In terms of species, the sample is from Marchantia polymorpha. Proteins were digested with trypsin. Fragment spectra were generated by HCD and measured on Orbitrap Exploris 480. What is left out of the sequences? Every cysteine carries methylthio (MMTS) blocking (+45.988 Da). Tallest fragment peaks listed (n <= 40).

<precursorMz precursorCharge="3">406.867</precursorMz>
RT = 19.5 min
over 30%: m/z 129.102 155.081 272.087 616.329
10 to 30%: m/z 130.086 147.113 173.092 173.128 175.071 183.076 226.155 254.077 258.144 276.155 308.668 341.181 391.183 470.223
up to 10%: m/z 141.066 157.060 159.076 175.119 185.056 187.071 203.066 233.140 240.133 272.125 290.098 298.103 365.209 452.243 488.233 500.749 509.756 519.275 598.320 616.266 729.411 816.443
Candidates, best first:
1) EADSSIPKDEK [very high]
Modifications: none | Monoisotopic mass: 1217.5776 Da | Share of listed intensity explained: 77% | Cleavages seen: 9 of 10 | From protein: Uncharacterized protein (AXG93_4225s1010, A0A176WRP2) | Location: 429-439 | Species: Marchantia polymorpha | Observed mass: 1217.579 Da | Order not fixed by the main ion series: E1-A2
Ion assignments: y1-H2O = 129.102 | y1-NH3 = 130.086 | y1 = 147.113 | int SS-H2O = 157.060 | int AD-CO = 159.076 | a2 = 173.092 | int SS = 175.071 | b2-H2O = 183.076 | int DS-H2O = 185.056 | int AD = 187.071 | int DS = 203.066 | int PK = 226.155 | y2-H2O = 258.144 | int DSS-H2O = 272.087 | y2 = 276.155 | int DSS = 290.098 | b3-H2O = 298.103 | y5²⁺ = 308.668 | int PKD = 341.181 | y6²⁺ = 365.209 | y3 = 391.183 | y8²⁺ = 452.243 | int PKDE = 470.223 | y9-H2O²⁺ = 500.749 | y9²⁺ = 509.756 | y4 = 519.275 | y5-H2O = 598.320 | y5 = 616.329 | y6 = 729.411 | y7 = 816.443